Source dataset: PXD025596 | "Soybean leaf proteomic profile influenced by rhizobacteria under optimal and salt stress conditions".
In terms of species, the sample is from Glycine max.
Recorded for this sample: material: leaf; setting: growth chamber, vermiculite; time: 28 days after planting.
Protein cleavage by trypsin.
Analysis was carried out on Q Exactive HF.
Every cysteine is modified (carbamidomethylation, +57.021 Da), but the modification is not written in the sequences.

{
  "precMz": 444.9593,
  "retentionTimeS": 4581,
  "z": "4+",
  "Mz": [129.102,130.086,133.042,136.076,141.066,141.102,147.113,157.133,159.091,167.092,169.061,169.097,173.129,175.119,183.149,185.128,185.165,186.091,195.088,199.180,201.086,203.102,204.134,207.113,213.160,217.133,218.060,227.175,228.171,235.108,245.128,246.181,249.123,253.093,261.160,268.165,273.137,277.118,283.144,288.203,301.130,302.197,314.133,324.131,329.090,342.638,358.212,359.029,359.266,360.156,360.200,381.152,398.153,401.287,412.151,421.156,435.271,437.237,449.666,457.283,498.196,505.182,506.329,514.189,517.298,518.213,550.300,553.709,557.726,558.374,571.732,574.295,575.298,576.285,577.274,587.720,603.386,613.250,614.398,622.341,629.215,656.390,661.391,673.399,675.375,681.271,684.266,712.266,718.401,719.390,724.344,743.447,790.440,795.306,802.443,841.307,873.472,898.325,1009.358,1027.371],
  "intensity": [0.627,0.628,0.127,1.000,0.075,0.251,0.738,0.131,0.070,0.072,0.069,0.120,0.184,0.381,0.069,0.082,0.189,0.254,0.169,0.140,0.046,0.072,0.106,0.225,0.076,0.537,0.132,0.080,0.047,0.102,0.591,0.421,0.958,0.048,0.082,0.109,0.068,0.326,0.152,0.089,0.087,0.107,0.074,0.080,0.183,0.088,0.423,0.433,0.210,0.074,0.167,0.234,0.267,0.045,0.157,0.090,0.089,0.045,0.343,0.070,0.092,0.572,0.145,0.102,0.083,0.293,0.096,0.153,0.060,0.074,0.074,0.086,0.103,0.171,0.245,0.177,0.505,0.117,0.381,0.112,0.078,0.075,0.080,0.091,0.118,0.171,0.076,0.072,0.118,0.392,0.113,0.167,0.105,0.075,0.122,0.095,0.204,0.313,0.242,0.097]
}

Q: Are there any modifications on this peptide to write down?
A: No modifications to list.

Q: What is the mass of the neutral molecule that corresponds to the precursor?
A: It comes to 1775.808 Da, via (m/z − 1.00728) × 4.

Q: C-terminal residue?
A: Lysine (K).

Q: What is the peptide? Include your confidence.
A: FEGCYHGHADPFLVK
How sure: very high

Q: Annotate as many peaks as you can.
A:
ion	m/z
immonium Y	136.076
a2	249.123
y1	147.113
y1-NH3	130.086
y1-H2O	129.102
y5	603.386
int PFL	358.212
y2	246.181
b2	277.118
int GHAD	381.152
y3	359.266
b10(2+)	587.720
y4	506.329
immonium C(cam)	133.042
y5(2+)	302.197
int HAD	324.131
int DPF	360.156
int PFLV	457.283
y2-H2O	228.171